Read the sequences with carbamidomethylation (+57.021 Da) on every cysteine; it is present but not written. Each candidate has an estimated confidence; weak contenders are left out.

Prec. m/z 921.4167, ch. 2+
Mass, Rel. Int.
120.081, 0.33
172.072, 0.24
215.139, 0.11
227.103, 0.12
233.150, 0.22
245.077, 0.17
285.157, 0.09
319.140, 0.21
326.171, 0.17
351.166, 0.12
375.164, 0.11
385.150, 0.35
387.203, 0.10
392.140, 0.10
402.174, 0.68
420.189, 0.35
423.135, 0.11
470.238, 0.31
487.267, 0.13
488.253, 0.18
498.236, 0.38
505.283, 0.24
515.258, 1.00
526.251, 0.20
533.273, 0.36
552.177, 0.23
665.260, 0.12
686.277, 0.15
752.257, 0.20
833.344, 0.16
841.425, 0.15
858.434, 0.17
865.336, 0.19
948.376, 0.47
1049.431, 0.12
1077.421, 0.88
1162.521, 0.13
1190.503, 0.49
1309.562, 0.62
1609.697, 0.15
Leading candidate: GNFTLPEVAECFDEIT
Posterior probability: 90%
Chemical formula: C81H120N18O29S; Mass error: -0.0 ppm; Cleavages seen: 6 of 15; Protein: Heterogeneous nuclear ribonucleoprotein U (HNRNPU, Q00839); Location: 638-653; Protein's organism: Homo sapiens; Cleavage: one end was not made by the enzyme
Assignments: imm. F = 120.081, b2 = 172.072, y2-H2O = 215.139, int(PE) = 227.103, y2 = 233.150, int(DE) = 245.077, b3 = 319.140, int(PEV) = 326.171, b4-H2O = 402.174, b4 = 420.189, int(CFD) = 423.135, b5-H2O = 515.258, int(PEVAE) = 526.251, b5 = 533.273, int(ECFD) = 552.177, b8 = 858.434, y11 = 1309.562, b14 = 1609.697

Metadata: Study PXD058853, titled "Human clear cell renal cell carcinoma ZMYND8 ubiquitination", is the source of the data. Sample: Homo sapiens. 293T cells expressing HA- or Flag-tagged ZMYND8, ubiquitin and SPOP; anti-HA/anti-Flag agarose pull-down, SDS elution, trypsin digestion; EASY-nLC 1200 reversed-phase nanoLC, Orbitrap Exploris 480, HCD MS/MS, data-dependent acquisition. Recorded for this sample: strain: HEK293T; material: cell lysate immunoprecipitate; genotype: overexpression of tagged ZMYND8, ubiquitin and SPOP. Protease for the digest: trypsin. Peaks come from MaxQuant's processed lists, in which most multiply charged fragments are given as 1+.